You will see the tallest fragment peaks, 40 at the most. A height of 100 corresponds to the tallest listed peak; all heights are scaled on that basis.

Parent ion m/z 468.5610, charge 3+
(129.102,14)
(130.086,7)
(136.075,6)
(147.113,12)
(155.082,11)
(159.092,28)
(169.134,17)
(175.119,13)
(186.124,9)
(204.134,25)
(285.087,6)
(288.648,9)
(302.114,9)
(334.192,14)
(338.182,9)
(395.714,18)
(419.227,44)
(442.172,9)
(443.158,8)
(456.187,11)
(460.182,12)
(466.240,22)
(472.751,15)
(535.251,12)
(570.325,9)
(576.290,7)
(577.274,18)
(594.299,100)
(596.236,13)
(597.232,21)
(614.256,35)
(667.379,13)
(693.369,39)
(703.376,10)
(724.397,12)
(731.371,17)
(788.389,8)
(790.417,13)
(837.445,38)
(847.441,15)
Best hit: WDSAPGPVQQYR
Confidence: 99%
Other candidates: nothing close
Chemical formula: C63H90N18O19
Error: -1.3 ppm
Explained intensity: 54%
Cleavages seen: 9 of 11
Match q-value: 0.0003
Source protein: Collagen type XII alpha 1 chain (Col12a1, A0A0G2KAJ7)
Protein's organism: Rattus norvegicus
Precursor neutral mass: 1402.661 Da
Residues the ladder does not order: W1-D2, S3-A4
Labelled peaks: immonium Y (136.075), int. PG (155.082), immonium W (159.092), y1 (175.119), b2 (302.114), y2 (338.182), y6++ (395.714), b4-H2O (442.172), b4 (460.182), y3 (466.240), y8++ (472.751), y4-H2O (576.290), y4-NH3 (577.274), y4 (594.299), b6 (614.256), y5 (693.369), y6 (790.417), y7 (847.441)

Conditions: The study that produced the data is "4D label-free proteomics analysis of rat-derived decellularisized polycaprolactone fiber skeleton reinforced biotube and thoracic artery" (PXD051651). Organism(s): Rattus norvegicus. Recorded for this sample: material: decellularized polycaprolactone fiber reinforced biotube. The digest was prepared with trypsin. Mass spectrometer Orbitrap Fusion, fragmentation HCD.